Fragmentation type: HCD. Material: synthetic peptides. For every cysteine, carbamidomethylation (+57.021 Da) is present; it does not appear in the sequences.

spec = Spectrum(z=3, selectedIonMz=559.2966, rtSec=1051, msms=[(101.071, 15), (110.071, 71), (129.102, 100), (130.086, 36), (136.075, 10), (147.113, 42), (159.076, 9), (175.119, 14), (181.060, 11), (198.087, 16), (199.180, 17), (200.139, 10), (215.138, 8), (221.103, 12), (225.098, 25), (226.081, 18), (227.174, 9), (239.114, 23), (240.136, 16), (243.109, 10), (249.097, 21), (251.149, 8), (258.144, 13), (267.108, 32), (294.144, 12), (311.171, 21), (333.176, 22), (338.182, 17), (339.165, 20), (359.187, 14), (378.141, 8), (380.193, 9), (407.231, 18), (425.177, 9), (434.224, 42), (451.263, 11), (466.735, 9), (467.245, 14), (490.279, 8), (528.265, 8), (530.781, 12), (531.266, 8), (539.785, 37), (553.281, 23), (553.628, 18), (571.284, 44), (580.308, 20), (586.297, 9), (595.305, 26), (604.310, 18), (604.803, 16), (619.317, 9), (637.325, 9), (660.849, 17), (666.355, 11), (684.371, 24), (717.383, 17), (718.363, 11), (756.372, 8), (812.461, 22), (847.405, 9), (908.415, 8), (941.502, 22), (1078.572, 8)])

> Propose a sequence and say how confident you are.
QNLIEHEKIHTGEK (confidence 99%)

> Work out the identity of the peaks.
- 101.071: a1
- 110.071: imm. H
- 129.102: y1-H2O
- 130.086: y1-NH3
- 147.113: y1
- 159.076: int TG
- 199.180: int LI-CO
- 221.103: int HT-H2O
- 225.098: b2-H2O
- 226.081: b2-NH3
- 227.174: int LI
- 239.114: int HT
- 243.109: b2
- 249.097: int EH-H2O
- 251.149: int IH
- 258.144: y2-H2O
- 267.108: int EH
- 333.176: y3
- 338.182: b3-H2O
- 339.165: b3-NH3
- 359.187: b6-H2O^2
- 380.193: int IEH
- 425.177: int HTGE
- 434.224: y4
- 451.263: b4-H2O
- 530.781: y9-H2O^2
- 539.785: y9^2
- 571.284: y5
- 580.308: b5-H2O
- 595.305: y10-H2O^2
- 604.310: y10^2
- 660.849: y11^2
- 666.355: y6-H2O
- 684.371: y6
- 812.461: y7
- 941.502: y8
- 1078.572: y9

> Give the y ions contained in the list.
y1, y3, y4, y5, y6, y7, y8, y9, y10 and y11.

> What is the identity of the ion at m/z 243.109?
The m/z 243.109 peak is b2, meaning the first 2 residues (QN), charge 1+.

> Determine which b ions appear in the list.
b2.